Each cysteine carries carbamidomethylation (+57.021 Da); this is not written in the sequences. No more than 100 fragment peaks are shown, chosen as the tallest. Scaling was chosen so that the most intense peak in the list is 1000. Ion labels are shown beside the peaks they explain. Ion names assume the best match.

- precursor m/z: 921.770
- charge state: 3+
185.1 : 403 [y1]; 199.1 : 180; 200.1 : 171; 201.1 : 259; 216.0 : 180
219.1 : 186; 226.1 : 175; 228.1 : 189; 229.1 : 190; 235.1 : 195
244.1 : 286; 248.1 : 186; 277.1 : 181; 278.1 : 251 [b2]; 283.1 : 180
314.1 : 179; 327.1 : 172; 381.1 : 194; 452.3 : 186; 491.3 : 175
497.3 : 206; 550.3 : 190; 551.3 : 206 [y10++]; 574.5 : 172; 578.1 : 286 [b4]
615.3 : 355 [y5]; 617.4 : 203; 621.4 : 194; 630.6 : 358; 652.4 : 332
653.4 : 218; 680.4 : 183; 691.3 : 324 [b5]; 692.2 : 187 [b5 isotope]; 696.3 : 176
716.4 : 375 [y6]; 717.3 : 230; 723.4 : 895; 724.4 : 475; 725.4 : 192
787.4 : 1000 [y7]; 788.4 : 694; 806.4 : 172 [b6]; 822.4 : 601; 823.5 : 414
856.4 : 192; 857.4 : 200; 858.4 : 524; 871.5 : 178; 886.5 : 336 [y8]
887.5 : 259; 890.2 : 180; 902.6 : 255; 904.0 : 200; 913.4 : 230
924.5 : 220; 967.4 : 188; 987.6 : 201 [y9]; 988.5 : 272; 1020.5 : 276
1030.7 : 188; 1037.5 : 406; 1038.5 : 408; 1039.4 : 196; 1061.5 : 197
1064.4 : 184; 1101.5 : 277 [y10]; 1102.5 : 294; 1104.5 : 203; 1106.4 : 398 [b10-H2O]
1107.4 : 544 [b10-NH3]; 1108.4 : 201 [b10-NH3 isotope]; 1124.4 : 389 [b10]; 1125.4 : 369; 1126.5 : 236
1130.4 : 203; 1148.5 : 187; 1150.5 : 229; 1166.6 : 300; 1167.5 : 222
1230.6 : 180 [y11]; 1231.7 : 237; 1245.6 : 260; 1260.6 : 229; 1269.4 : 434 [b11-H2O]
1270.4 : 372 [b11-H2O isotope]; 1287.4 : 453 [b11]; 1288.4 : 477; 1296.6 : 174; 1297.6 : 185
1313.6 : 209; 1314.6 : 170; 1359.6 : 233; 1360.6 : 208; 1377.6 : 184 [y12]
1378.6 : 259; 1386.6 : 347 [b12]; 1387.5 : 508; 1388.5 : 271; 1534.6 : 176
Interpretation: YNYHLDSSGSYVFENTVATVM[Oxidation]ALR[Label:13C(6)15N(4)], probability 99%
Theoretical neutral mass: 2762.2886 Da | Backbone bonds with an ion: 15 of 23 | Protein match: Alanine--tRNA ligase, cytoplasmic (AARS1, P49588) | Residues: 487-510 | Organism: Homo sapiens | Precursor neutral mass: 2762.288 Da

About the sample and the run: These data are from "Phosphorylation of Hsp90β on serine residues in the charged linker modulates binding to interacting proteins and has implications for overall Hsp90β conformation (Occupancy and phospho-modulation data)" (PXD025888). Source organism: Homo sapiens. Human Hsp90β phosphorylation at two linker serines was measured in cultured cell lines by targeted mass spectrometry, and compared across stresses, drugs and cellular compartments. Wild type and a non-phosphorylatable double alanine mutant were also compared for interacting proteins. MS instrument: Orbitrap Fusion. Fragment m/z values are accurate only to about 0.5.